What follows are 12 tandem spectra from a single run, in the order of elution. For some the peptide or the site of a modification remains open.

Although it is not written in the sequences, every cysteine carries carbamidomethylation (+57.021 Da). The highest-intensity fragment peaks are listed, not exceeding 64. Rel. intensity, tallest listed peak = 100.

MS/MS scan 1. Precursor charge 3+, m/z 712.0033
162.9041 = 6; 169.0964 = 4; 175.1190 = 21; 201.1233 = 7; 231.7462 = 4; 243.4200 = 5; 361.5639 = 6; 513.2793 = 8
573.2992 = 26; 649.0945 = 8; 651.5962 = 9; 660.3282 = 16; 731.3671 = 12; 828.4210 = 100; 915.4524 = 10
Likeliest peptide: DLQRPSSSSSSSSPASPATER
ID confidence: strong
Alternatives: none found
Monoisotopic mass: 2132.9934 Da
Fragment ions:
| m/z | ion |
|---|---|
| 175.1190 | y1 |
| 573.2992 | y5 |
| 660.3282 | y6 |
| 731.3671 | y7 |
| 828.4210 | y8 |
| 915.4524 | y9 |
| 513.2793 | b4 |
| 201.1233 | a2 |
| 169.0964 | int(PA) |

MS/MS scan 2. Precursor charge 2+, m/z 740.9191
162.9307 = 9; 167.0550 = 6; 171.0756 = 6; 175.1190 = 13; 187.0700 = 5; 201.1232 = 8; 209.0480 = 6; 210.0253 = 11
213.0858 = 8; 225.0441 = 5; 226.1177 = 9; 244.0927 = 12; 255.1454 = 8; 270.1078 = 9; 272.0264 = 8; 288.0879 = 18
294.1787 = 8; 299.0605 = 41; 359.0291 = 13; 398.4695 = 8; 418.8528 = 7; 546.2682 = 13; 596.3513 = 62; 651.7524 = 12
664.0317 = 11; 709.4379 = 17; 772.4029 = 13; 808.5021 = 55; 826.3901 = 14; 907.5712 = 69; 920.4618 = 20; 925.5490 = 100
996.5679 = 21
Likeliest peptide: KGCEVVVIPAGVPR
ID confidence: strong
Alternatives: none found
Monoisotopic mass: 1479.8232 Da
Fragment ions:
| m/z | ion |
|---|---|
| 175.1190 | y1 |
| 596.3513 | y6 |
| 709.4379 | y7 |
| 808.5021 | y8 |
| 907.5712 | y9 |
| 772.4029 | b7 |
| 255.1454 | y2-NH3 |
| 226.1177 | int(PAG) |

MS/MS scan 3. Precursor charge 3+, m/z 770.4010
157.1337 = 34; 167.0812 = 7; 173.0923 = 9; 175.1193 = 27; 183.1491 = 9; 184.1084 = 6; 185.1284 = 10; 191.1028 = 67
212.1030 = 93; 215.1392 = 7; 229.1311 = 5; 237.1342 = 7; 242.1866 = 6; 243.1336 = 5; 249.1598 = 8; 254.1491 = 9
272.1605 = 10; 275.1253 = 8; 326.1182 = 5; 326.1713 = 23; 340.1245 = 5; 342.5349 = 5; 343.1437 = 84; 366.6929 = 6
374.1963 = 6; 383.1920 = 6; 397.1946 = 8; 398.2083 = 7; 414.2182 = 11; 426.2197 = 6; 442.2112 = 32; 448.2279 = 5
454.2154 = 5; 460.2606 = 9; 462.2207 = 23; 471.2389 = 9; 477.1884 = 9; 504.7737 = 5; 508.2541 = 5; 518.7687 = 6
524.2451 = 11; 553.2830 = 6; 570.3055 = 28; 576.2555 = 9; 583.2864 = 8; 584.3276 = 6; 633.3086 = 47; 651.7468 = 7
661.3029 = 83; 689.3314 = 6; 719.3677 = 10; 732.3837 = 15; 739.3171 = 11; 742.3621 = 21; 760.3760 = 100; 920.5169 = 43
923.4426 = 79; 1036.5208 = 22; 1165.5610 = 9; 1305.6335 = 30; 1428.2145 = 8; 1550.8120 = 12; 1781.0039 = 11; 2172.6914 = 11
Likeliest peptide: ALSDHHVYLEGTLLKPNMVTA
ID confidence: strong
Alternatives: none found
Monoisotopic mass: 2308.1886 Da
Fragment ions:
| m/z | ion |
|---|---|
| 191.1028 | y2 |
| 185.1284 | b2 |
| 272.1605 | b3 |
| 524.2451 | b5 |
| 661.3029 | b6 |
| 760.3760 | b7 |
| 923.4426 | b8 |
| 462.2207 | b8²⁺ |
| 1036.5208 | b9 |
| 518.7687 | b9²⁺ |
| 1165.5610 | b10 |
| 583.2864 | b10²⁺ |
| 173.0923 | y2-H2O |
| 254.1491 | b3-H2O |
| 742.3621 | b7-H2O |
| 1305.6335 | b12-H2O |
| 157.1337 | a2 |
| 633.3086 | a6 |
| 732.3837 | a7 |
| 184.1084 | int(PN-CO) |
| 212.1030 | int(PN) |
| 215.1392 | int(TL) |
| 237.1342 | int(HV) |
| 242.1866 | int(LK) |
| 243.1336 | int(LE) |
| 275.1253 | int(HH) |
| 340.1245 | int(SDH) |
| 343.1437 | int(PNM) |
| 374.1963 | int(HHV) |
| 442.2112 | int(PNMV) |
| 471.2389 | int(KPNM) |

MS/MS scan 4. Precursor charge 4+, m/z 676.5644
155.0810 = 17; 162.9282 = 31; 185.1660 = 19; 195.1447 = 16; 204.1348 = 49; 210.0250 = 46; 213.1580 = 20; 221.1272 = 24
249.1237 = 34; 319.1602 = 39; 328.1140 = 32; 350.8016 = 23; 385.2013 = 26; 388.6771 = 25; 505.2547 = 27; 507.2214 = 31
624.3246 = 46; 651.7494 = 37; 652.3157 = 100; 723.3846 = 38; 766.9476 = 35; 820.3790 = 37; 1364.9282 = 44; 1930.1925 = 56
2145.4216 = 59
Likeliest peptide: SRGFGFVTFENPDDAKDALEGMN(+0.98)GK
ID confidence: strong
Alternatives: none found
Monoisotopic mass: 2702.2282 Da
Fragment ions:
| m/z | ion |
|---|---|
| 204.1348 | y2 |
| 319.1602 | y3 |
| 507.2214 | y5 |
| 820.3790 | y8 |
| 505.2547 | b5 |
| 652.3157 | b6 |
| 624.3246 | a6 |
| 328.1140 | int(PDD) |

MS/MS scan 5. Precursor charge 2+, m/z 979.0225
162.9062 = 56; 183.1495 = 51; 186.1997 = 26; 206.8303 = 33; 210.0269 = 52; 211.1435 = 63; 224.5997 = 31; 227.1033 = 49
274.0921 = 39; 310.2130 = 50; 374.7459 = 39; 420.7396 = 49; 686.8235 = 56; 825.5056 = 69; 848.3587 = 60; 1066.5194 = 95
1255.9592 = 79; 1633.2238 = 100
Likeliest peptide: PIVEPEILPDGEHDLKR
ID confidence: weak
Alternatives: none found
Fragment ions:
| m/z | ion |
|---|---|
| 1066.5194 | y9 |
| 211.1435 | b2 |
| 310.2130 | b3 |
| 183.1495 | a2 |

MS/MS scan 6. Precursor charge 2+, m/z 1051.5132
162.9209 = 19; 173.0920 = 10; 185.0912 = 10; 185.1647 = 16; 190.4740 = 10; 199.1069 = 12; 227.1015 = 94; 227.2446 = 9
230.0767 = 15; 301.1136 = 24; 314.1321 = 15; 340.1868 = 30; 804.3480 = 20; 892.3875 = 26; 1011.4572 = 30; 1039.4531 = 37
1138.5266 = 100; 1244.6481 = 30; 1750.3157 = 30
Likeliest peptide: NDANPATHAFVTSPEIVTAF
ID confidence: strong
Alternatives: none found
Monoisotopic mass: 2101.0116 Da
Fragment ions:
| m/z | ion |
|---|---|
| 230.0767 | b2 |
| 301.1136 | b3 |
| 892.3875 | b9 |
| 1039.4531 | b10 |
| 1138.5266 | b11 |
| 1011.4572 | a10 |
| 314.1321 | int(SPE) |
| 340.1868 | int(PEI) |

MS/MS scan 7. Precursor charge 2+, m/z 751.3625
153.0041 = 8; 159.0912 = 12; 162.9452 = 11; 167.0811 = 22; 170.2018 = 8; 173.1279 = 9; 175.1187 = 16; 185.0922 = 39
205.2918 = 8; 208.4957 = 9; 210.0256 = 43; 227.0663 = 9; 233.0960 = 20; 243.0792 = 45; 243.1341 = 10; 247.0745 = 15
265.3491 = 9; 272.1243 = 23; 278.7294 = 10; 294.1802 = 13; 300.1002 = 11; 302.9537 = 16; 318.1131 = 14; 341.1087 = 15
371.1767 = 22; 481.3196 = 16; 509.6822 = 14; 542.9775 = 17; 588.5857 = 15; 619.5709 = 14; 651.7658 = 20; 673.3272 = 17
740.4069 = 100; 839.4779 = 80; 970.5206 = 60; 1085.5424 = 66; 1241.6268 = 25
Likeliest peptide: EMGVDMVFASFIR
ID confidence: very strong
Alternatives: none found
Monoisotopic mass: 1500.7105 Da
Fragment ions:
| m/z | ion |
|---|---|
| 175.1187 | y1 |
| 740.4069 | y6 |
| 839.4779 | y7 |
| 970.5206 | y8 |
| 1085.5424 | y9 |
| 1241.6268 | y11 |
| 318.1131 | b3 |
| 243.0792 | b2-H2O |
| 300.1002 | b3-H2O |
| 233.0960 | a2 |
| 247.0745 | int(DM) |
| 272.1243 | int(GVD) |

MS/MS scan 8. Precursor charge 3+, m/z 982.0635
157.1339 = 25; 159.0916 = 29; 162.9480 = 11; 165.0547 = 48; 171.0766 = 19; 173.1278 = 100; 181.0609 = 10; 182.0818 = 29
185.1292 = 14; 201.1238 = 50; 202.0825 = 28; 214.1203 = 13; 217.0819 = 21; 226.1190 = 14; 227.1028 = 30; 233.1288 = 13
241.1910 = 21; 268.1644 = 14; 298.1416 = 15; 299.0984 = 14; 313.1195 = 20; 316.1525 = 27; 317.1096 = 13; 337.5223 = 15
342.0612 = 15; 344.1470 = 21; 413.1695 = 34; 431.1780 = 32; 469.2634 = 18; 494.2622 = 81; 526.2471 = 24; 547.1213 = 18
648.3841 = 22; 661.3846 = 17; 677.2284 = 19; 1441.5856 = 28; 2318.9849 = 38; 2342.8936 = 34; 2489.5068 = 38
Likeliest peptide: SIDDLPEWNFDGSSTYQSEGSNSDMY
ID confidence: weak
Alternatives: none found
Fragment ions:
| m/z | ion |
|---|---|
| 182.0818 | y1 |
| 313.1195 | y2 |
| 201.1238 | b2 |
| 316.1525 | b3 |
| 431.1780 | b4 |
| 298.1416 | b3-H2O |
| 413.1695 | b4-H2O |
| 526.2471 | b5-H2O |
| 173.1278 | a2 |
| 299.0984 | int(NSD-H2O) |
| 317.1096 | int(NSD) |
| 344.1470 | int(IDD) |
| 159.0916 | imm W |

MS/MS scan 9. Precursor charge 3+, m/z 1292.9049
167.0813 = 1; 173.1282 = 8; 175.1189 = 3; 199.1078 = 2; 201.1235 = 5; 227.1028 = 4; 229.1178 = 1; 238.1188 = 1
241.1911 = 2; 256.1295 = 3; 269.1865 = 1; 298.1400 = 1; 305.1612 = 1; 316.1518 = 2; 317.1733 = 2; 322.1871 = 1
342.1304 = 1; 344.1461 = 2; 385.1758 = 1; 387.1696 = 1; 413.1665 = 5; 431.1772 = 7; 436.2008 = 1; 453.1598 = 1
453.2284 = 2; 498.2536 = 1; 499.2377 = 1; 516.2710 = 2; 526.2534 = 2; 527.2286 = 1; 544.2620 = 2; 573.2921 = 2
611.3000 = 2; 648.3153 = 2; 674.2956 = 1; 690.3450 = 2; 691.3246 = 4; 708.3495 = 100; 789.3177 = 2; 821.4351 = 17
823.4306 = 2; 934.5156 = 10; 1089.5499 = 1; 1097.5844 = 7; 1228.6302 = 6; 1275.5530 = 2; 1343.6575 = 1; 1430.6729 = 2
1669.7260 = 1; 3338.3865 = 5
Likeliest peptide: SIDDLPEWNFDGSSTYQSEGSNSDM(+15.99)YLIPSAMFR selected as M+1
ID confidence: strong
Alternatives: none found
Monoisotopic mass: 3874.6615 Da
Fragment ions:
| m/z | ion |
|---|---|
| 175.1189 | y1 |
| 322.1871 | y2 |
| 453.2284 | y3 |
| 611.3000 | y5 |
| 708.3495 | y6 |
| 821.4351 | y7 |
| 934.5156 | y8 |
| 1097.5844 | y9 |
| 201.1235 | b2 |
| 316.1518 | b3 |
| 431.1772 | b4 |
| 544.2620 | b5 |
| 305.1612 | y2-NH3 |
| 436.2008 | y3-NH3 |
| 690.3450 | y6-H2O |
| 691.3246 | y6-NH3 |
| 298.1400 | b3-H2O |
| 413.1665 | b4-H2O |
| 526.2534 | b5-H2O |
| 173.1282 | a2 |
| 516.2710 | a5 |
| 199.1078 | int(PE-CO) |
| 227.1028 | int(PE) |
| 229.1178 | int(ID) |
| 238.1188 | int(PSA-H2O) |
| 256.1295 | int(PSA) |
| 344.1461 | int(IDD) |
| 387.1696 | int(PSAM) |
| 527.2286 | int(PEWN) |
| 674.2956 | int(PEWNF) |
| 789.3177 | int(PEWNFD) |

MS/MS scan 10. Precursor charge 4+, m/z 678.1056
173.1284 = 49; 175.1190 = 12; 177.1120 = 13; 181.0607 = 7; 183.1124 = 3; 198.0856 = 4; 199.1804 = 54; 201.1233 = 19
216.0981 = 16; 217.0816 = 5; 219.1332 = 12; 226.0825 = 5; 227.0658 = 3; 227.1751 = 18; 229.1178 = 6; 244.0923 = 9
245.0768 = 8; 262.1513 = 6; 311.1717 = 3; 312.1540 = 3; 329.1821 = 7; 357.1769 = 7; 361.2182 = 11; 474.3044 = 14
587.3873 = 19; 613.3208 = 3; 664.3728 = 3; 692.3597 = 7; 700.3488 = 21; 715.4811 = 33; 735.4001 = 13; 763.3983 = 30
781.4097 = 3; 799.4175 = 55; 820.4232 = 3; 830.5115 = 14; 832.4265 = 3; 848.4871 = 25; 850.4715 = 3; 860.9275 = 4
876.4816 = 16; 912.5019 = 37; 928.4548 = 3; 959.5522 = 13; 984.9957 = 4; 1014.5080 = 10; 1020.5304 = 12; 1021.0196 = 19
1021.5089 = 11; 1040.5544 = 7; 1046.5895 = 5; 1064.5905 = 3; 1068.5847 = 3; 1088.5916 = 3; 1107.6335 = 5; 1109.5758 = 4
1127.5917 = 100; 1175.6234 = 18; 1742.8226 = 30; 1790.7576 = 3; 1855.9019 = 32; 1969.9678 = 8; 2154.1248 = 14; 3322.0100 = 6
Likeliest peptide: unidentified

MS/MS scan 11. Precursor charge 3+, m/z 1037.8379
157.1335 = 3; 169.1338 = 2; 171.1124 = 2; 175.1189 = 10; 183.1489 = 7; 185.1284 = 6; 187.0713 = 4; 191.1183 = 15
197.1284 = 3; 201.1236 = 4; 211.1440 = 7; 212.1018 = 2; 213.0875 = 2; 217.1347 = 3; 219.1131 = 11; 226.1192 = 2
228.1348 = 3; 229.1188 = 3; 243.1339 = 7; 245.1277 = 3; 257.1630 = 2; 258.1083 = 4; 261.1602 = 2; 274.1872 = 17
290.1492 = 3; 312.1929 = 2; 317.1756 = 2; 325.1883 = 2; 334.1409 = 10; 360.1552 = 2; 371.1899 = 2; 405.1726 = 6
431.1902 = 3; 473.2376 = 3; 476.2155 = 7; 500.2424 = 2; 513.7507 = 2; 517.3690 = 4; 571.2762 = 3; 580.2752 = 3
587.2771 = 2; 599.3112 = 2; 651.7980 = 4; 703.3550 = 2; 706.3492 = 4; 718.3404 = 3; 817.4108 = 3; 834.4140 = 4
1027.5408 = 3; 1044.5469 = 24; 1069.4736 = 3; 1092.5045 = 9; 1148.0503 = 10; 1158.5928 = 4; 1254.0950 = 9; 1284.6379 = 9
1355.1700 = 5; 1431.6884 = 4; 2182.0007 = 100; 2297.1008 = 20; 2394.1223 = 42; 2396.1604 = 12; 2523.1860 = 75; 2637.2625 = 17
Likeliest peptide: AFADALEVIPMALAENSGMNPIQTMAEVR with a sodium ion in place of a proton (+21.982 Da) (unlocalised)
ID confidence: strong
Alternatives: none found
Fragment ions:
| m/z | ion |
|---|---|
| 175.1189 | y1 |
| 274.1872 | y2 |
| 706.3492 | y6 |
| 834.4140 | y7 |
| 1044.5469 | y9 |
| 2182.0007 | y20 |
| 1148.0503 | y21²⁺ |
| 2394.1223 | y22 |
| 2523.1860 | y23 |
| 219.1131 | b2 |
| 290.1492 | b3 |
| 405.1726 | b4 |
| 476.2155 | b5 |
| 718.3404 | b7 |
| 817.4108 | b8 |
| 1027.5408 | b10 |
| 1158.5928 | b11 |
| 257.1630 | y2-NH3 |
| 571.2762 | b6-H2O |
| 191.1183 | a2 |
| 157.1335 | int(AL-CO) |
| 183.1489 | int(IP-CO) |
| 185.1284 | int(AL) |
| 187.0713 | int(AD) |
| 201.1236 | int(EV-CO) |
| 211.1440 | int(IP) |
| 212.1018 | int(NP) |
| 229.1188 | int(EV) |
| 243.1339 | int(LE) |
| 258.1083 | int(ADA) |
| 325.1883 | int(NPI) |
| 334.1409 | int(FAD) |
| 371.1899 | int(ADAL) |

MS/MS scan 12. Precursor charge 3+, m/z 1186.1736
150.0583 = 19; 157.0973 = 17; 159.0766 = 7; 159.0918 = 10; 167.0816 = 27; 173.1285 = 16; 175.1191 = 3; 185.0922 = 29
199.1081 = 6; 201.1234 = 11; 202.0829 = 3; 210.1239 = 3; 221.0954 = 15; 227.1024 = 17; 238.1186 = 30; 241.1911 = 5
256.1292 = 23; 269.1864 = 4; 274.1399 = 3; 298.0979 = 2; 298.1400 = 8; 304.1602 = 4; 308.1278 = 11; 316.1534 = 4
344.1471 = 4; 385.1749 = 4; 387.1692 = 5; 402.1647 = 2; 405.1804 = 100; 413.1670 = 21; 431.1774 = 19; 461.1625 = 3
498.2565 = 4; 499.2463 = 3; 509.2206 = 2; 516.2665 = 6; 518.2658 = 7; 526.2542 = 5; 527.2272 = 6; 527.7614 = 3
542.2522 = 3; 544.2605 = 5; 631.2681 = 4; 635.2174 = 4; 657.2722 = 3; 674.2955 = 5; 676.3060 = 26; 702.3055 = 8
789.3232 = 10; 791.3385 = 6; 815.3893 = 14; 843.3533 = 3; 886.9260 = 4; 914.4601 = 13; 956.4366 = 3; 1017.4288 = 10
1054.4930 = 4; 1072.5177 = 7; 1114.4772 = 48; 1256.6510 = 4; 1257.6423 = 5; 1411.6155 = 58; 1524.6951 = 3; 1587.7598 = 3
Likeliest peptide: SIDDLPEWNFDGSSTYQSEGSNSDMYLIPSAM
ID confidence: strong
Alternatives: none found
Monoisotopic mass: 3555.4970 Da
Fragment ions:
| m/z | ion |
|---|---|
| 150.0583 | y1 |
| 221.0954 | y2 |
| 308.1278 | y3 |
| 405.1804 | y4 |
| 518.2658 | y5 |
| 201.1234 | b2 |
| 316.1534 | b3 |
| 431.1774 | b4 |
| 544.2605 | b5 |
| 956.4366 | b8 |
| 387.1692 | y4-H2O |
| 298.1400 | b3-H2O |
| 413.1670 | b4-H2O |
| 526.2542 | b5-H2O |
| 173.1285 | a2 |
| 516.2665 | a5 |
| 238.1186 | int(PSA-H2O) |
| 256.1292 | int(PSA) |
| 344.1471 | int(IDD) |
| 402.1647 | int(QSEG) |
| 527.2272 | int(PEWN) |
| 674.2955 | int(PEWNF) |
| 789.3232 | int(PEWNFD) |
| 159.0918 | imm W |

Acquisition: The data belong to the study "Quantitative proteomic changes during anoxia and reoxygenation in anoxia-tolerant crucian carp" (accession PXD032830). The study asks how the proteome of the anoxia-tolerant crucian carp responds to anoxia and reoxygenation. Brain, heart and liver from fish kept in normoxia, five days of anoxia, or five days of anoxia plus one day of reoxygenation (six fish per group) were analysed by label-free proteomics. Tissue lysis, acetone precipitation, reduction and alkylation, trypsin digestion, ZipTip C18 cleanup; nano-LC on a 50 cm PepMap C18 column with a Q Exactive, data-dependent top-10 HCD, label-free quantification. Recorded for this sample: organism: Carassius carassius. For digestion, trypsin was used. The instrument used was Q Exactive.